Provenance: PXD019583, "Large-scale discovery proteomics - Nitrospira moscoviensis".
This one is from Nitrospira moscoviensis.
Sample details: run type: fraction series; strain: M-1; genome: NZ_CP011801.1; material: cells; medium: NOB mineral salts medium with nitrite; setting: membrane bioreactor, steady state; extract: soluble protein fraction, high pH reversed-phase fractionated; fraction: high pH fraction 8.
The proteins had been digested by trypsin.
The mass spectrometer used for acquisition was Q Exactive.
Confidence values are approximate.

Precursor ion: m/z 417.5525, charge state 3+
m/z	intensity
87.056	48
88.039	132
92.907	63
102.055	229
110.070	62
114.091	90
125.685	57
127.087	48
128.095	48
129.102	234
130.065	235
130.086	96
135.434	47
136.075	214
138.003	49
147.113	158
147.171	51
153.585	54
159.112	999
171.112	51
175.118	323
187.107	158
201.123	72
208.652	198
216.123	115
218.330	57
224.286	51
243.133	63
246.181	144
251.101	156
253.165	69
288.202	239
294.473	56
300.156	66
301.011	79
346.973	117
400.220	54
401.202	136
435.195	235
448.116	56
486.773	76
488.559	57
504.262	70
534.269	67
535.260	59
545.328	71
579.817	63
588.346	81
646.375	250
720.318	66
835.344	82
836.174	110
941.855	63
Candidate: DYRVEGDLRK, very strong
Elemental formula: C53H87N17O18
Calculated monoisotopic mass: 1249.6415 Da
Error: -4.7 ppm
Intensity explained: 32%
Bond coverage: 7 of 9
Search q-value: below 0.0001
Measured neutral mass: 1249.636 Da
Fragment assignments:
88.039  a1
102.055  imm. E
129.102  y1-H2O
130.086  y1-NH3
136.075  imm. Y
147.113  y1
208.652  y3(2+)
251.101  a2
400.220  y7-NH3(2+)
435.195  b3
486.773  y8(2+)
534.269  b4
588.346  y5
720.318  b6
835.344  b7